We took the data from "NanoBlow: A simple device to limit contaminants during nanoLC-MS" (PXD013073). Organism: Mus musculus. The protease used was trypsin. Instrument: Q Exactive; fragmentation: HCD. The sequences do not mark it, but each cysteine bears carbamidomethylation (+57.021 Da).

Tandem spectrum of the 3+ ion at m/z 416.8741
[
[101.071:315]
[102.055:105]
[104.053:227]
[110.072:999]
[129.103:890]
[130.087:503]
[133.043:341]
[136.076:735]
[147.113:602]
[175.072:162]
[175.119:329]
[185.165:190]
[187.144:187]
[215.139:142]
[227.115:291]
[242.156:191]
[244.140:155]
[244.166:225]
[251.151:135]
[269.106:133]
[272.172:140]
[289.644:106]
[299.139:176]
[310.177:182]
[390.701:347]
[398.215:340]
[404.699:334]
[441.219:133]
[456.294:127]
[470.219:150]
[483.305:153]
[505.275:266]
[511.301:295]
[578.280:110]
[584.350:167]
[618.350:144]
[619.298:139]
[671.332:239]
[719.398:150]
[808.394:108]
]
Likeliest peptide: SRPGLCHMYK - very high
Precursor error: +8.1 ppm; Bonds covered: 7 of 9; Measured neutral mass: 1247.600 Da; Order not fixed by the main ion series: S1-R2, P3-G4
Interpreted peaks: 104.053 M immonium; 110.072 H immonium; 129.103 y1-H2O+; 130.087 y1-NH3+; 133.043 C(cam) immonium; 136.076 Y immonium; 147.113 y1+; 227.115 b2-NH3+; 244.140 b2+; 269.106 HM internal; 289.644 y4++; 310.177 y2+; 398.215 b4+; 404.699 b7++; 441.219 y3+; 470.219 b8++; 483.305 a5+; 511.301 b5+; 578.280 y4+; 671.332 b6+; 808.394 b7+